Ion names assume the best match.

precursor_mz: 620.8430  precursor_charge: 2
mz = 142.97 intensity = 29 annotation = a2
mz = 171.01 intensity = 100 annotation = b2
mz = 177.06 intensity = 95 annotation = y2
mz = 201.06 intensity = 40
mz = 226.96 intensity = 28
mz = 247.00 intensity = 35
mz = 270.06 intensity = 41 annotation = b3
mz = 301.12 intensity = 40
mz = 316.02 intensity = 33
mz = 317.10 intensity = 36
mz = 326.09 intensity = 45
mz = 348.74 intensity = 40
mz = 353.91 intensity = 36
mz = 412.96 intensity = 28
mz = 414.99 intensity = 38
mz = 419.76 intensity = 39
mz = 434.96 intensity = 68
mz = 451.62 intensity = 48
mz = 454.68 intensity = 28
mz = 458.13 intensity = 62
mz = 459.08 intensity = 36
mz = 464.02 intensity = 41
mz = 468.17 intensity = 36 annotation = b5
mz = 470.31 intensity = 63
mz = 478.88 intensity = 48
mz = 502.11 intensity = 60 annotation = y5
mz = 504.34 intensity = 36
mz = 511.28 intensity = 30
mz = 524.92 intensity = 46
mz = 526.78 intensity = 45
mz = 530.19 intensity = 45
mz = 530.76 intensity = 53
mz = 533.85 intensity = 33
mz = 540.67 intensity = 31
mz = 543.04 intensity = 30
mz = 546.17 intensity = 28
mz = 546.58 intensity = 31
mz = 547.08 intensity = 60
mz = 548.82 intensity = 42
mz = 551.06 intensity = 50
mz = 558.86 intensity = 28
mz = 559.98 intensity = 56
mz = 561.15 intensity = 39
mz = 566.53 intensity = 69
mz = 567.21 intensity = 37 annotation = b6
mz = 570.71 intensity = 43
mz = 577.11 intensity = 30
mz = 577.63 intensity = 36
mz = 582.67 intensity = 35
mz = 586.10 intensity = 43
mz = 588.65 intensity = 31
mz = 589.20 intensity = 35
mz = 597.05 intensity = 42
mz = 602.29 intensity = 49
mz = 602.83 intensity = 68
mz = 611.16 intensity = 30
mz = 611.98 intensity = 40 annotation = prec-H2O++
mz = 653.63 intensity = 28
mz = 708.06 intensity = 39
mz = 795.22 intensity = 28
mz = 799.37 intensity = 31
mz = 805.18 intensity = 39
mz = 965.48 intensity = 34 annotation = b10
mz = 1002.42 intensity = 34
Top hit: AVVPTVATPEVSA, 99%
Chemical formula: C55H93N13O19
Precursor error: +0.3 ppm
Species: Cupriavidus necator
Observed mass: 1239.671 Da
Order not fixed by the main ion series: A1-V2, P4-T5, A7-T8, P9-E10, S12-A13

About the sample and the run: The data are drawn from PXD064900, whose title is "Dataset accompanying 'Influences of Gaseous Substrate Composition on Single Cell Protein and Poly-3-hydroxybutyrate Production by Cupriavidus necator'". The sample comes from Cupriavidus necator H16. Recorded for this sample: strain: H16 (ATCC 17699); material: cell pellet; medium: defined minimal medium DSM 55 modified. The digestion used trypsin. Spectrometer: Orbitrap Fusion Lumos. MS2 resolution: low (0.5 m/z tolerance).